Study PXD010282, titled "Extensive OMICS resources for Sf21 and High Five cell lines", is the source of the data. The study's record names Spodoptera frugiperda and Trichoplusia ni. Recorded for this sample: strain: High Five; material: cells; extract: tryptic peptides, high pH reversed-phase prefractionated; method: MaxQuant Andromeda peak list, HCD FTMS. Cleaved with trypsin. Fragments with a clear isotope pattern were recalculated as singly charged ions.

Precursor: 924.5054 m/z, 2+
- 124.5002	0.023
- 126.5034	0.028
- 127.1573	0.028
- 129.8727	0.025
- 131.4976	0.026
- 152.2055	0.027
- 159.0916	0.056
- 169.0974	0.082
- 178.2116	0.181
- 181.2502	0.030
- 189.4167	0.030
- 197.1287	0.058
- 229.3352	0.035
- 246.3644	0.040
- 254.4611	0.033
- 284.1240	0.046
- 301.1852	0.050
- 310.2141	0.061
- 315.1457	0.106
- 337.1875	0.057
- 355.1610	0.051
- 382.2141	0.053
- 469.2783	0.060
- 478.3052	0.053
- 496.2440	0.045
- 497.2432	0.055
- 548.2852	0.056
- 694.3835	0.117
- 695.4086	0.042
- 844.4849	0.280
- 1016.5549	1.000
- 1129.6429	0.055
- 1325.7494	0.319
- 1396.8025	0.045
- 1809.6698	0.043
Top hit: GEPAPAPVLPPQPQPAPGK
Match confidence: near certain
Molecular formula: C85H134N22O24
Mass error: +1.1 ppm
Cleavages seen: 9 of 18
Protein's organism: Trichoplusia ni
Neutral mass: 1846.996 Da
Residues whose order the peaks leave open: G1-P3, P7-V8, P10-Q12, P13-Q14, P15-A16, P17-K19
Ion assignments: 1016.5549 (y10); 1325.7494 (y13); 694.3835 (y7); 169.0974 (int PA); 310.2141 (int PVL); 469.2783 (y5); 197.1287 (int PV); 337.1875 (int PAPA); 548.2852 (int PPQPQ); 1129.6429 (y11); 478.3052 (int PAPVL); 355.1610 (b4); 301.1852 (y3); 284.1240 (b3); 1396.8025 (y14)